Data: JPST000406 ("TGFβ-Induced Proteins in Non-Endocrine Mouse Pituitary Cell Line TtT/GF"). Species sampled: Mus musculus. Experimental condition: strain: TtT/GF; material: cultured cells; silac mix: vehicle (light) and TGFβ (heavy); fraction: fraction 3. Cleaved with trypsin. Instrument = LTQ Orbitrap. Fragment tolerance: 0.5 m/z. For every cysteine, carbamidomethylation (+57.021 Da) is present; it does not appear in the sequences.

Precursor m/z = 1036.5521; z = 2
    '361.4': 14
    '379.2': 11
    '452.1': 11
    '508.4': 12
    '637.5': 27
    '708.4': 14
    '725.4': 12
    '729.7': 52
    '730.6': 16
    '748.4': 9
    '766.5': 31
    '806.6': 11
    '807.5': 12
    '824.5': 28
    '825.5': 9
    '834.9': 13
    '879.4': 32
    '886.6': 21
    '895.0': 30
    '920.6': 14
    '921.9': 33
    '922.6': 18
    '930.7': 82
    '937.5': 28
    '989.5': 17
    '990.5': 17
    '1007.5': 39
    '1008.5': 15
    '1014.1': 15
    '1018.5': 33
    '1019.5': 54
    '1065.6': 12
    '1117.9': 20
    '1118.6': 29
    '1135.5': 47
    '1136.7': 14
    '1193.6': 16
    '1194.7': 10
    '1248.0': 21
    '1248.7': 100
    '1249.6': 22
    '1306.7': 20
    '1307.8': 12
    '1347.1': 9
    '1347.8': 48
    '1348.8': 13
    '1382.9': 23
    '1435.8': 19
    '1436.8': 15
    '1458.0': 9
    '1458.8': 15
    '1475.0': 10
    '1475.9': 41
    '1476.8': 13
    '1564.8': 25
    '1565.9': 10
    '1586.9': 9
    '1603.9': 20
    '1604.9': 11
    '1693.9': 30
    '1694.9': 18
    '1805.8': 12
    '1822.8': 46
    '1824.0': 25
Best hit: LVAGQQQVLQQLEEEEPK[+6.0201] (very high, 99%)
Mods: a heavy SILAC label on K18 | Elemental formula: C83[13C]6H148N24O32 | Monoisotopic mass: 2071.0893 Da | Precursor error: +0.2 ppm | Bond coverage: 14 of 17 | Protein's organism: Mus musculus | Neutral mass: 2071.090 Da
Interpreted peaks:
379.2 y3
508.4 y4
637.5 y5
766.5 y6
879.4 y7
1007.5 y8
1135.5 y9
1248.7 y10
1347.8 y11
1475.9 y12
1603.9 y13
895.0 y15(2+)
930.7 y16(2+)
725.4 b7
824.5 b8
937.5 b9
1065.6 b10
1193.6 b11
1306.7 b12
1435.8 b13
1564.8 b14
1693.9 b15
1822.8 b16
748.4 y6-18
989.5 y8-18
990.5 y8-17
1118.6 y9-17
1458.8 y12-17
729.7 y12-18(2+)
1586.9 y13-17
708.4 b7-17
806.6 b8-18
807.5 b8-17
920.6 b9-17
1805.8 b16-17
825.5 b8 13C
1008.5 y8 13C
1136.7 y9 13C
1194.7 b11 13C
1249.6 y10 13C
1307.8 b12 13C
1348.8 y11 13C
1436.8 b13 13C
1476.8 y12 13C
1565.9 b14 13C
1604.9 y13 13C
1694.9 b15 13C
1824.0 b16 13C